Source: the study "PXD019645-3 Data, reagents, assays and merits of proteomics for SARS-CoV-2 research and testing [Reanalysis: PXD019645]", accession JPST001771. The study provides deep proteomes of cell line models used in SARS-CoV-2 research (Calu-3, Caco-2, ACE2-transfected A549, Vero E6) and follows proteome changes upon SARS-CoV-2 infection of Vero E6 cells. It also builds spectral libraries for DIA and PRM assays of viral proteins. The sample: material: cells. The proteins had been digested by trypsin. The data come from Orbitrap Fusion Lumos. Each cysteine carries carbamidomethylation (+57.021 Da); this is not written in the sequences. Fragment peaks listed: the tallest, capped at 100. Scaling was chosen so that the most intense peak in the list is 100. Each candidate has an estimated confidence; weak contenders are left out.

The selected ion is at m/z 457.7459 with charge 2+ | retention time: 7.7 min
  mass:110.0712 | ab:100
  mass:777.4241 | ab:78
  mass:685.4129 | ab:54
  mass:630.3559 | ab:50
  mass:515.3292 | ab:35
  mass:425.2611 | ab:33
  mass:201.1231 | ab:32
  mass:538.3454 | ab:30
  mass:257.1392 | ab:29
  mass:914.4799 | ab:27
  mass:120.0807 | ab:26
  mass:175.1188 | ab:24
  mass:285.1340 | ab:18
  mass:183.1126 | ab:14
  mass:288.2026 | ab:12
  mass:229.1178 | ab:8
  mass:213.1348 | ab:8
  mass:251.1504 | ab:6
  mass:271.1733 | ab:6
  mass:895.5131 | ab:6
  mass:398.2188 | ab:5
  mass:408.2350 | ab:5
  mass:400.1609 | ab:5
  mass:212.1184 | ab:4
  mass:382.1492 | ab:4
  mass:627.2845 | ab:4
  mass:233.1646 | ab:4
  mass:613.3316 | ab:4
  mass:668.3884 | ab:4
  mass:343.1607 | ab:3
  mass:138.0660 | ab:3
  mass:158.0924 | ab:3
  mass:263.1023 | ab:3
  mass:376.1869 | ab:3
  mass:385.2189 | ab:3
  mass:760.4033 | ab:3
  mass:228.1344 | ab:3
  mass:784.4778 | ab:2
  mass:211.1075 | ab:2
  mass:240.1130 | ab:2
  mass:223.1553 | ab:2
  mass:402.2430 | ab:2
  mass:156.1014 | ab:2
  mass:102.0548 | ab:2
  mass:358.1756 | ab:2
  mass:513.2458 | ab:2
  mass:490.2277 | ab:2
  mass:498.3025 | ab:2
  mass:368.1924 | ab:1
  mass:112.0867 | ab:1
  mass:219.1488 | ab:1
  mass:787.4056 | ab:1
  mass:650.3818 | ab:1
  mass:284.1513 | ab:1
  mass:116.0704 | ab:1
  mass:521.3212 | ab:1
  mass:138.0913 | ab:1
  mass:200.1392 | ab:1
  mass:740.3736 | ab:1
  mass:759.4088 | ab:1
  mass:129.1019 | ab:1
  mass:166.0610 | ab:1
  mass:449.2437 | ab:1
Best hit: HFDLNLR
How sure: 99%
Mods: none
Elemental formula: C41H63N13O11
Precursor mass error: +0.3 ppm
Matched intensity: 71%
Bond coverage: 6 of 6
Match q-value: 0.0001
Measured neutral mass: 913.477 Da
Assignments:
175.12 y1
288.20 y2
402.24 y3
515.33 y4
630.36 y5
777.42 y6
285.13 b2
400.16 b3
513.25 b4
627.28 b5
740.37 b6
158.09 y1-NH3
271.17 y2-NH3
385.22 y3-NH3
498.30 y4-NH3
613.33 y5-NH3
759.41 y6-H2O
760.40 y6-NH3
382.15 b3-H2O
257.14 a2
914.48 p
200.14 int(LN-CO)
201.12 int(DL-CO)
228.13 int(LN)
229.12 int(DL)
263.10 int(FD)
343.16 int(DLN)
376.19 int(FDL)
490.23 int(FDLN)
110.07 Imm-H
112.09 Imm-R-NH3
120.08 Imm-F